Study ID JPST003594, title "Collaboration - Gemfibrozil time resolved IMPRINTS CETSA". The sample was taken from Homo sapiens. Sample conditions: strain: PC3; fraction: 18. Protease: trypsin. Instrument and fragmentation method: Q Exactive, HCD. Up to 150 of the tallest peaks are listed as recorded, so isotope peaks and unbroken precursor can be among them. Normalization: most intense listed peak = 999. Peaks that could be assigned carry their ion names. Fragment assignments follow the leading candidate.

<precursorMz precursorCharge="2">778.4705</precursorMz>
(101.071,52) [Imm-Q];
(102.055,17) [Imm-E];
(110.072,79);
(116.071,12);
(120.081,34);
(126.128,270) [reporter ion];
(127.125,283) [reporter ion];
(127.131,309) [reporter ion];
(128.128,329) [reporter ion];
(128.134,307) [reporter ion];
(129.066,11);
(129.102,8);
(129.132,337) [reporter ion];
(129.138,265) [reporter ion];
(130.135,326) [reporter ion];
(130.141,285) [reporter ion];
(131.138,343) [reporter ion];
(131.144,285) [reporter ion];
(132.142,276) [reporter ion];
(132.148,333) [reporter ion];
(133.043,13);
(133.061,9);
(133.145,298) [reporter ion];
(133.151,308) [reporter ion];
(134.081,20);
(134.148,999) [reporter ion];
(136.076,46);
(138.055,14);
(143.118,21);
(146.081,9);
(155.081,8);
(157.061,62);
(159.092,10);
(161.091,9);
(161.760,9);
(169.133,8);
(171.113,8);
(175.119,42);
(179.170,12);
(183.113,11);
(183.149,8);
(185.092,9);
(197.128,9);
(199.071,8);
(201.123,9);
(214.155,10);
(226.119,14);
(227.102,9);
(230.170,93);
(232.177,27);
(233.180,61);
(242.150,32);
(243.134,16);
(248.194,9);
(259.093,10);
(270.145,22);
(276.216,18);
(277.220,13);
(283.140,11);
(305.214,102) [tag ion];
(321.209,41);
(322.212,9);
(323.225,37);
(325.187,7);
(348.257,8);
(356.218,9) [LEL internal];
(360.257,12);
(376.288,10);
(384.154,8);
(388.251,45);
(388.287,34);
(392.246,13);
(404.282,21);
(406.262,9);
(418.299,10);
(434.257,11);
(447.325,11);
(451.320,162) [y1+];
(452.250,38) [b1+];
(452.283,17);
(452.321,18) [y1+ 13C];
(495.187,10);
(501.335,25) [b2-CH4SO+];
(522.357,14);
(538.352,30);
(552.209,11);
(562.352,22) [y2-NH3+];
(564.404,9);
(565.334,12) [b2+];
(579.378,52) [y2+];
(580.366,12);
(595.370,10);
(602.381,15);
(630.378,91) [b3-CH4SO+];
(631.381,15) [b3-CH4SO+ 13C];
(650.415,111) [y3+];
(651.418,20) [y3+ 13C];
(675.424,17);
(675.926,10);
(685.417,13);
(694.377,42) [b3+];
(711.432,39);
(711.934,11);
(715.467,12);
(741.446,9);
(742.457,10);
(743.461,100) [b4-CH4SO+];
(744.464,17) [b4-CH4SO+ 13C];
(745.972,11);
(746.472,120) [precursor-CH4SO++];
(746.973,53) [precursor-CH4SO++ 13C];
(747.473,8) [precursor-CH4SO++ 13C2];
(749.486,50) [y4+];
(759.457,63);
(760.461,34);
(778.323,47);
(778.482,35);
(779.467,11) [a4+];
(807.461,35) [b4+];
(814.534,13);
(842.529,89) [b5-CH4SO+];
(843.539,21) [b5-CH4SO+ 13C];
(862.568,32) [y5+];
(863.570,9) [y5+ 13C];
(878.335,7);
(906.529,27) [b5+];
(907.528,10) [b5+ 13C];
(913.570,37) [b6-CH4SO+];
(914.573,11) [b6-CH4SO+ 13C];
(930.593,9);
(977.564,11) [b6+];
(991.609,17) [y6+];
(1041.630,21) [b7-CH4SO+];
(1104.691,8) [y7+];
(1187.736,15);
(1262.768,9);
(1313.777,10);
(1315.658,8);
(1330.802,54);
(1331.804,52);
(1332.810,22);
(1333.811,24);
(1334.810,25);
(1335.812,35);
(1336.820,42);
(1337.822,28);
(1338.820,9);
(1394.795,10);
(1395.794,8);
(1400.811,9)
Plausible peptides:
* (+304.21)-M(+15.99)LELVAQK(+304.21) 99%
PTMs: a TMTpro tag on the N-terminus, oxidation on M1 and a TMTpro tag on K8 | Elemental formula: C57[13C]14H124N12[15N]4O19S | Calculated mass: 1554.9300 Da | Intensity explained: 78% | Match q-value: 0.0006 | Taxon: Homo sapiens | Residues whose order the peaks leave open: none